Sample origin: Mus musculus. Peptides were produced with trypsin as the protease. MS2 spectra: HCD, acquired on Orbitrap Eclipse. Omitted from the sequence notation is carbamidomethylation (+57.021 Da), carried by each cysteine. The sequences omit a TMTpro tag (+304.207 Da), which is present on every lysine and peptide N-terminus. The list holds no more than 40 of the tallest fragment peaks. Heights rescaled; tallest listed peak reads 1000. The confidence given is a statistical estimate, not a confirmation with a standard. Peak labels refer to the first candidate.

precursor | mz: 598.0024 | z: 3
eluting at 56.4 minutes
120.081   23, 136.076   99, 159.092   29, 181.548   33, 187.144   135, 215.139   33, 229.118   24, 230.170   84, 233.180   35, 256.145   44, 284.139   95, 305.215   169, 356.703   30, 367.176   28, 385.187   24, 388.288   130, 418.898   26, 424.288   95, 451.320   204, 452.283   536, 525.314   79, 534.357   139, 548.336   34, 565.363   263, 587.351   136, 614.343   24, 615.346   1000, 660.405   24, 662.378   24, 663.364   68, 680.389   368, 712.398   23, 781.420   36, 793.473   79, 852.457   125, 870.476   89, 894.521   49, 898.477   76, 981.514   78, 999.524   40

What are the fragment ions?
{"y1+ +K": 451.32, "y2+ +N": 565.36, "y3+ +D": 680.39, "y4+ +I": 793.47, "y5+ +T": 894.52, "b1+ +F": 452.28, "b2+ +Y": 615.35, "b3+ +P": 712.40, "b4+ +W": 898.48, "b5+ +T": 999.52, "y2-NH3+": 548.34, "y3-H2O+": 662.38, "y3-NH3+": 663.36, "b5-H2O+": 981.51, "a1+": 424.29, "a2+": 587.35, "internal-TI-CO": 187.14, "internal-TI": 215.14, "internal-ID": 229.12, "internal-PW-CO": 256.15, "internal-PW": 284.14, "internal-PWT-H2O": 367.18, "internal-PWT": 385.19, "immonium F": 120.08, "immonium Y": 136.08, "immonium W": 159.09, "tag ion": 305.22}

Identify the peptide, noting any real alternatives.
FYPWTIDNK (confidence 0.99)